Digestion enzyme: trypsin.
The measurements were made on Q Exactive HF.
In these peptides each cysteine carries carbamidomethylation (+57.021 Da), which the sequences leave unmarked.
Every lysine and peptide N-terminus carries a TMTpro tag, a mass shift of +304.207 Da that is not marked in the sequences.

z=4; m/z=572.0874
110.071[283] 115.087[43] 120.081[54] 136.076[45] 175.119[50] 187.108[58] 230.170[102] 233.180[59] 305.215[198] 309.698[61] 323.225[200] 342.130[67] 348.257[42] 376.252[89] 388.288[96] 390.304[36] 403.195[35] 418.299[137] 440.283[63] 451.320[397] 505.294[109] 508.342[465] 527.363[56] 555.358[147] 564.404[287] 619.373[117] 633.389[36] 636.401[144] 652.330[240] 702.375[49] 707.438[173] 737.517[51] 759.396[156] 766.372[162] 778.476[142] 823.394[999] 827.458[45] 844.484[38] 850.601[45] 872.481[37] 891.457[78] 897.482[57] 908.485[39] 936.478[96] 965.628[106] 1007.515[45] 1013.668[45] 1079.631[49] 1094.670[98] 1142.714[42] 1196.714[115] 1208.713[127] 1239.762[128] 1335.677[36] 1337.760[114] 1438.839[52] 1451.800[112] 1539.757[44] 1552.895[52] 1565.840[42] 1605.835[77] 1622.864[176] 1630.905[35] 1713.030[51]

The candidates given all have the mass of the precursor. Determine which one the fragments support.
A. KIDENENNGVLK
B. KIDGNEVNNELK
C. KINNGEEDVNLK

Option A: KIDENENNGVLK.

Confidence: firm
Ions assigned: tag ion = 305.215 | y(1) = 451.320 | y(2) = 564.404 | b(1) = 737.517 | b(2) = 850.601 | b(3) = 965.628 | b(4) = 1094.670 | b(5) = 1208.713 | b(6) = 1337.760 | b(7) = 1451.800 | b(8) = 1565.840 | b(9)-NH3 = 1605.835 | b(9) = 1622.864
Probably mixed in: AEM(+15.99)NGLAAQGK, 3+, precursor 571.99. Ions: b(2) = 505.294 | y(2) = 508.342 | y(3) = 636.401 | b(3) = 652.330 | y(4) = 707.438 | b(4) = 766.372 | y(5) = 778.476 | b(5) = 823.394 | b(6) = 936.478 | b(7) = 1007.515